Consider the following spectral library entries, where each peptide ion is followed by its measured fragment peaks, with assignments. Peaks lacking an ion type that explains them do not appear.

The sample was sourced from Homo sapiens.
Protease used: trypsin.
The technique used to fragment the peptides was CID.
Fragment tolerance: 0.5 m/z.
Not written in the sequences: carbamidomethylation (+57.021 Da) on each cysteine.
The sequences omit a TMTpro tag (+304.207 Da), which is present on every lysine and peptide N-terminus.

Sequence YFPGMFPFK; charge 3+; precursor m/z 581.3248
348.19(100%) "y3++"
421.79(28%) "y4++"
450.69(20%) "b5++"
451.23(31%) "y1"
524.24(43%) "b6++"
572.73(17%) "b7++"
598.34(24%) "y2"
615.38(5%) "b2"
695.41(74%) "y3"
696.40(24%) "y3 isotope"
769.39(9%) "b4"
900.49(41%) "b5"
901.42(14%) "b5 isotope"
1047.54(46%) "b6"
1048.52(20%) "b6 isotope"
Confidence: 99%

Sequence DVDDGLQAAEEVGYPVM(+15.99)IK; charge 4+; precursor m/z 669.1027
451.30(49%) "y1"
454.26(52%) "y5++"
535.79(58%) "y6++"
564.31(100%) "y2"
595.26(35%) "b9++"
613.80(23%) "y8++"
659.71(21%) "b10++"
724.32(31%) "b11++"
742.85(19%) "y10++"
773.82(52%) "b12++"
778.36(16%) "y11++ or a5"
802.35(36%) "b13++"
806.32(13%) "b5"
883.89(11%) "b14++"
919.47(10%) "b6"
Confidence: 99%

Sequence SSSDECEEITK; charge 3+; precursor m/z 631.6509
451.34(66%) "y1"
452.26(10%) "y1 isotope"
550.18(8%) "b7++"
552.39(100%) "y2"
553.41(17%) "y2 isotope"
566.30(5%) "b3"
605.76(5%) "b8-H2O++"
614.67(52%) "b8++"
665.44(9%) "y3"
671.26(69%) "b9++"
721.84(57%) "b10++"
810.41(6%) "b5"
970.41(6%) "b6"
1228.53(10%) "b8"
Confidence: 99%

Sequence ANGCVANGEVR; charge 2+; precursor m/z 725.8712
274.24(33%) "y2"
376.23(22%) "b1"
490.28(21%) "b2"
538.30(95%) "y10++"
707.46(36%) "b4"
716.84(100%) "precursor-H2O++"
877.43(28%) "b6"
961.43(37%) "y9"
1075.50(52%) "y10"
1177.56(69%) "b9"
1276.64(24%) "b10"
Confidence: 99%

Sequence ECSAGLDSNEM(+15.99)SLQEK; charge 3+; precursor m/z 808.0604
434.28(7%) "b1"
451.32(46%) "y1"
452.29(10%) "y1 isotope"
562.36(9%) "y2-H2O"
580.39(51%) "y2"
581.31(13%) "y2 isotope"
681.27(11%) "b3"
684.32(12%) "b10++ or y9-H2O++"
690.43(10%) "y3-H2O"
691.39(19%) "y3-NH3"
708.44(100%) "y3"
709.40(22%) "y3 isotope"
752.38(20%) "b4"
757.82(10%) "b11++"
908.61(13%) "y5"
922.50(34%) "b6"
923.42(14%) "b6 isotope"
986.92(41%) "b15++"
1037.47(16%) "b7"
1038.46(8%) "b7 isotope"
Confidence: 99%